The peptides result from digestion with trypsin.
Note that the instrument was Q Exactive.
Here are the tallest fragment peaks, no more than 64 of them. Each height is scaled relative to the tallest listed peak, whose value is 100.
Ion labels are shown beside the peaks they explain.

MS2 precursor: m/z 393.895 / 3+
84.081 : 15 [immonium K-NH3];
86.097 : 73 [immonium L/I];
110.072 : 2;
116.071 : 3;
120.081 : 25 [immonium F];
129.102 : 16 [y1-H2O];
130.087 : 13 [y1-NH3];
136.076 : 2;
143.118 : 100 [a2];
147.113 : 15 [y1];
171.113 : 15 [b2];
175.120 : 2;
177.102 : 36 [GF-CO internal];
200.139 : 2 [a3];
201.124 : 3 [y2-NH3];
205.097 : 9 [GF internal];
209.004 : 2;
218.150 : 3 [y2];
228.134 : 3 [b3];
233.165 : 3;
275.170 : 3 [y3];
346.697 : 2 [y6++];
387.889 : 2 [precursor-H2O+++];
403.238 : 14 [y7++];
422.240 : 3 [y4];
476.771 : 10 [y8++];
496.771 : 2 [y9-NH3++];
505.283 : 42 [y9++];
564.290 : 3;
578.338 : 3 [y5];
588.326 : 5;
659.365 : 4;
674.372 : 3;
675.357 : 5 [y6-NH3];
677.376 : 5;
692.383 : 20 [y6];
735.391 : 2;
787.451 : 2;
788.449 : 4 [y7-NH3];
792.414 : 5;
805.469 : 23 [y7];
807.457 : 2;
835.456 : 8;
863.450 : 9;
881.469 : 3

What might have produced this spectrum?
GLGFLNRFGAK 99%

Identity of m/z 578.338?
Assignment for m/z 578.338: y5, i.e. the last 5 residues (RFGAK), charge 1+.

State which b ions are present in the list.
b2 and b3.

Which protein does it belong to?
ATP synthase gamma chain (atpG, A0A0J5WK63, Burkholderia cepacia), residues 123 to 133 (not unique: other genes encoding it, 1).